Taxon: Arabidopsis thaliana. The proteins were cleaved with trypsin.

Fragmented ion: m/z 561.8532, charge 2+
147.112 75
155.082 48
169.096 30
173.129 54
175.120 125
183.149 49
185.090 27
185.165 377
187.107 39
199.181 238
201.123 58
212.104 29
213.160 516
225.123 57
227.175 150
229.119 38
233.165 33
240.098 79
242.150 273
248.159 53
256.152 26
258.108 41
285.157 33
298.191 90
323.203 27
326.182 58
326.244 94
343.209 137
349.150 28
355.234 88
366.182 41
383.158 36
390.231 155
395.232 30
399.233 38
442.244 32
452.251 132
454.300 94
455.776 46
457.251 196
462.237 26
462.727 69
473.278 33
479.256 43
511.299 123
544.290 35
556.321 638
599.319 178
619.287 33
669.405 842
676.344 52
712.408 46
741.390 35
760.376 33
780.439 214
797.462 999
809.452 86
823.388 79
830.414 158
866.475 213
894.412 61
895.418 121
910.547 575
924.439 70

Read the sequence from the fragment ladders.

Precursor m/z = 561.8532, charge = 2+, neutral mass = 1121.692 Da.

y ions, from the C-terminus, starting at water plus a proton (19.018):
y1 175.120: +156.102 = R
y3 343.209: +168.089 = maybe A + P; order not shown
y4 457.251: +114.042 = N
y5 556.321: +99.070 = V
y6 669.405: +113.084 = L/I
y7 797.462: +128.057 = Q
y8 910.547: +113.085 = L/I
MH+ - last y ion: 212.15 = maybe L/I + V; order not shown

The b series is read from the N-terminus and starts from a proton (1.007):
b2 213.160: +212.153 = maybe L/I + V; order not shown
b3 326.244: +113.084 = L/I
b4 454.300: +128.056 = Q

So far the sequence reads [gap 212.153]LQLVN[gap 168.089]R, with masses in place of the unread parts. L = Leu or Ile.

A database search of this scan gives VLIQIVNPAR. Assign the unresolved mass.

- VL: calculated 212.152, observed 212.153
- PA: calculated 168.090, observed 168.089
Total: 1121.692 Da calculated, 1121.692 Da from the precursor.

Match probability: 99%
Identified fragments:
797.462  y7
669.405  y6
556.321  y5
910.547  y8
213.160  b2
185.165  a2
242.150  IQ internal
199.181  LI-CO internal
780.439  y7-NH3
457.251  y4
227.175  LI internal
343.209  y3
175.120  y1
326.244  b3
454.300  b4
355.234  LIQ internal
326.182  y3-NH3
455.776  y8(2+)
399.233  y7(2+)
169.096  PA internal
212.104  NP internal